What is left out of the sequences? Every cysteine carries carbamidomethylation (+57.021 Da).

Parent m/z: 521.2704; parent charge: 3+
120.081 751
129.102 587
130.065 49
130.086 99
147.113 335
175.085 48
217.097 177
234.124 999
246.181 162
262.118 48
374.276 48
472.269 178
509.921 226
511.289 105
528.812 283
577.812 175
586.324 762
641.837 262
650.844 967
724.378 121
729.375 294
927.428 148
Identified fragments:
234.124 a2
650.844 y11^2
586.324 y10^2
120.081 imm F
129.102 y1-H2O
147.113 y1
528.812 y9^2
641.837 y11-H2O^2
472.269 y8^2
577.812 y10-NH3^2
246.181 y2
724.378 y12^2
130.086 y1-NH3
374.276 y3
262.118 b2
Top hit: NFEDISRNPDKVK
Match confidence: 99%
Alternatives: n/a
Modified residues: none
Error: -0.2 ppm
Intensity explained: 85%
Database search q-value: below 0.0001
Protein: Protein-glutamate methylesterase/protein-glutamine glutaminase of group 1 operon (cheB1, Q88EW5)
Protein positions: 107-119
Protein's organism: Pseudomonas putida
Measured neutral mass: 1560.789 Da

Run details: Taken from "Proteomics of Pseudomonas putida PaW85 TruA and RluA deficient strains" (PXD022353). The sample analysed here came from Pseudomonas putida KT2440. The sample: strain: PaW85 (KT2440 isogenic); material: whole cells; genotype: rluA deletion; medium: M9 glucose + casamino acids; time: mid-log phase. Digestion of the proteins employed trypsin. The instrument was LTQ Orbitrap XL.